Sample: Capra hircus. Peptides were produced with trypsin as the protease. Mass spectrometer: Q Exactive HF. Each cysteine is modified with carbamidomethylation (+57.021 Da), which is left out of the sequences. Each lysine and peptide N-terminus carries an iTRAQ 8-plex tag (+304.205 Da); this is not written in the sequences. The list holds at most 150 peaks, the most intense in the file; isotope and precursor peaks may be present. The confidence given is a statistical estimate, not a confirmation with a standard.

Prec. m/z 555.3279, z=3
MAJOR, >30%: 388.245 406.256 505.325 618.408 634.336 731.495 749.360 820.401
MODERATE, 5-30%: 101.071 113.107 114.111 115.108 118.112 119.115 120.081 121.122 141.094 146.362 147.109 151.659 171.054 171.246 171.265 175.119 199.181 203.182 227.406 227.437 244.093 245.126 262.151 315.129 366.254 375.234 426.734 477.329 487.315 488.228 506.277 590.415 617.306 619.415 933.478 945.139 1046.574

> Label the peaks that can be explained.
175.119 y1 +R
262.151 y2 +S
375.234 y3 +I
506.277 y4 +M
634.336 y5 +Q
749.360 y6 +D
820.401 y7 +A
933.478 y8 +L
1046.574 y9 +L
406.256 b1 +T
505.325 b2 +V
618.408 b3 +L
731.495 b4 +L
245.126 y2-NH3
617.306 y5-NH3
487.315 b2-H2O
477.329 a2
590.415 a3
244.093 internal DQ
315.129 internal ADQ
101.071 immonium Q
113.107 tag reporter
114.111 tag reporter
115.108 tag reporter
118.112 tag reporter
119.115 tag reporter
121.122 tag reporter
619.415 b3 13C

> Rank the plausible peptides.
- TVLLLADQMISR	confident

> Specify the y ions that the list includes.
y1, y2, y3, y4, y5, y6, y7, y8 and y9.

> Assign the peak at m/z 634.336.
Ion: y5. m/z: 634.336. Corresponds to the last 5 residues (QMISR), charge 1+.

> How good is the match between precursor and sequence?
By calculation the m/z is 555.3288, which means an error of -1.6 ppm.